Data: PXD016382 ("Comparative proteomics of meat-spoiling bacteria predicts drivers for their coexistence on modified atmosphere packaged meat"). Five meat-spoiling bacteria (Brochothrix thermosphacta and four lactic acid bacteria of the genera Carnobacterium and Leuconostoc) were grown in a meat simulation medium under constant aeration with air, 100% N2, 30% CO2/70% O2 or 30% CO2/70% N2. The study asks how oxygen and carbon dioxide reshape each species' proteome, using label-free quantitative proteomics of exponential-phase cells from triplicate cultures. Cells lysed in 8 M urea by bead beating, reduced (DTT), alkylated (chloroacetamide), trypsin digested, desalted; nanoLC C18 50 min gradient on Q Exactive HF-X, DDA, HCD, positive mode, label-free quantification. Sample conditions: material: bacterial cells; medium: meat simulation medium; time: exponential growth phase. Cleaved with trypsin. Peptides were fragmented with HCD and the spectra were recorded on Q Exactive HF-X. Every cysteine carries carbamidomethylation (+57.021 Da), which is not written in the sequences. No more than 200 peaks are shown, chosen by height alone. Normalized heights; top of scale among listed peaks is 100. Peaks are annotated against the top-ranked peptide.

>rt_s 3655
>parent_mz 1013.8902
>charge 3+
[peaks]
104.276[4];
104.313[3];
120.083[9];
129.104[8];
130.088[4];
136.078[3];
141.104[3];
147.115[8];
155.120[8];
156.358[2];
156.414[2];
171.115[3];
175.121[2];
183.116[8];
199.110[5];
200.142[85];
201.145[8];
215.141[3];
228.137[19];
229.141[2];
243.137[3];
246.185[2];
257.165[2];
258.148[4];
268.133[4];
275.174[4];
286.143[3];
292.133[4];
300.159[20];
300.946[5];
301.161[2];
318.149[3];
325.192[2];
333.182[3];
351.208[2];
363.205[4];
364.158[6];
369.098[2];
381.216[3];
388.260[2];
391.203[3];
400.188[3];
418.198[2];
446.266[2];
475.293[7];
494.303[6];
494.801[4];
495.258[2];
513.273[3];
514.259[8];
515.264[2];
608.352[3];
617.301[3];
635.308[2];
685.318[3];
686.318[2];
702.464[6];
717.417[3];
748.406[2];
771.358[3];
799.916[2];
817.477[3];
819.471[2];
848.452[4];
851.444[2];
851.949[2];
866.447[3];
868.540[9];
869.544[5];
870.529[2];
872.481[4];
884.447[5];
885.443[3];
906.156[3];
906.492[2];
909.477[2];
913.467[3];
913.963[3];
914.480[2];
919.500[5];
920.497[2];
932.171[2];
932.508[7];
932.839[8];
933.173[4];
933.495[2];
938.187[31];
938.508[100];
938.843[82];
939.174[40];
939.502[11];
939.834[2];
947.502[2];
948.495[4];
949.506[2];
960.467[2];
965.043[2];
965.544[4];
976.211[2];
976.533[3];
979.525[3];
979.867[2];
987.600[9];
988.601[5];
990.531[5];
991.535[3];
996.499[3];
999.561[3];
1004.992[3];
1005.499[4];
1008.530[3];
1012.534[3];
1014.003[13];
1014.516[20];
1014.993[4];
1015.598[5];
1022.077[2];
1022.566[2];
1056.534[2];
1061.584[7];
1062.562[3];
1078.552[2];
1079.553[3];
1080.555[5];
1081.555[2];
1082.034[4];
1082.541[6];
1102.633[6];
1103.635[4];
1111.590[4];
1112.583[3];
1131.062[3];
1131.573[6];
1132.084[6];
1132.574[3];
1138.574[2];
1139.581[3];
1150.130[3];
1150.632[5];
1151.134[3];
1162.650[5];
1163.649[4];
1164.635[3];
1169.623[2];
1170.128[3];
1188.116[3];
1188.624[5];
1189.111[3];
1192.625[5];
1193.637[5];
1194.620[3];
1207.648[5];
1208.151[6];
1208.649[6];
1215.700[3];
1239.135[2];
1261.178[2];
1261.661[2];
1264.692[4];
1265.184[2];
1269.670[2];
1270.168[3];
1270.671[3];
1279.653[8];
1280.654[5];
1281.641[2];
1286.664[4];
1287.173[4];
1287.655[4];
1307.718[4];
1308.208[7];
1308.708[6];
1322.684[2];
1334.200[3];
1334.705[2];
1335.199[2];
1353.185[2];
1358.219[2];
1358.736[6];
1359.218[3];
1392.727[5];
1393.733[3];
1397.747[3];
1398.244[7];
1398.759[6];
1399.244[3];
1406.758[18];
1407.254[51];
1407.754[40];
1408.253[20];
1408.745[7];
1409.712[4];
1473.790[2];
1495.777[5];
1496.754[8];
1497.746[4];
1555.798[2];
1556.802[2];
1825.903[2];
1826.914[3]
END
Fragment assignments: 147.115 is y(1) +K | 275.174 is y(2) +Q | 388.260 is y(3) +I | 475.293 is y(4) +S | 702.464 is y(6) +KV | 817.477 is y(7) +D | 987.600 is y(9) +GL | 494.303 is y(9) 2+ | 1102.633 is y(10) +D | 1215.700 is y(11) +L | 608.352 is y(11) 2+ | 1473.790 is y(13) +EE | 851.444 is y(15) 2+ +EV | 965.043 is y(17) 2+ +KV | 1150.130 is y(20) 2+ +EQI | 1207.648 is y(21) 2+ +D | 1307.718 is y(23) 2+ +SL | 1358.219 is y(24) 2+ +T | 1406.758 is y(25) 2+ +P | 228.137 is b(2) +NI | 325.192 is b(3) +P | 513.273 is b(5) +TS | 1111.590 is b(10) | 848.452 is b(15) 2+ | 129.104 is y(1)-H2O | 130.088 is y(1)-NH3 | 257.165 is y(2)-H2O | 258.148 is y(2)-NH3 | 1397.747 is y(25)-H2O 2+ | 1398.244 is y(25)-NH3 2+ | 495.258 is b(5)-H2O | 200.142 is a(2) | 268.133 is int(PTS-H2O) | 286.143 is int(PTS) | 514.259 is int(PTSLD) | 201.145 is a(2) 13C | 229.141 is b(2) 13C | 494.801 is y(9) 2+ 13C | 515.264 is int(PTSLD) 13C | 851.949 is y(15) 2+ 13C | 965.544 is y(17) 2+ 13C | 988.601 is y(9) 13C | 1103.635 is y(10) 13C | 1112.583 is b(10) 13C | 1150.632 is y(20) 2+ 13C | 1151.134 is y(20) 2+ 13C2 | 1208.151 is y(21) 2+ 13C | 1208.649 is y(21) 2+ 13C2 | 1407.254 is y(25) 2+ 13C | 1407.754 is y(25) 2+ 13C2 | 1408.253 is y(25) 2+ 13C3
Sequence: NIPTSLDEQIKVEVEELDGLDKVSIQK 0.99
Modified residues: none
Calculated monoisotopic mass: 3038.6023 Da
Error: +15.3 ppm
From protein: Bifunctional protein PyrR (pyrR, A0AAW9JTK8)
Location: 154-180
Taxon: Carnobacterium maltaromaticum
Neutral mass: 3038.649 Da
Probably co-isolated: TASGTISSEIMEATTVIGEK, 2+, precursor 1013.02. Ions: 333.182 is y(3) | 418.198 is b(5) | 446.266 is y(4) | 1078.552 is y(10)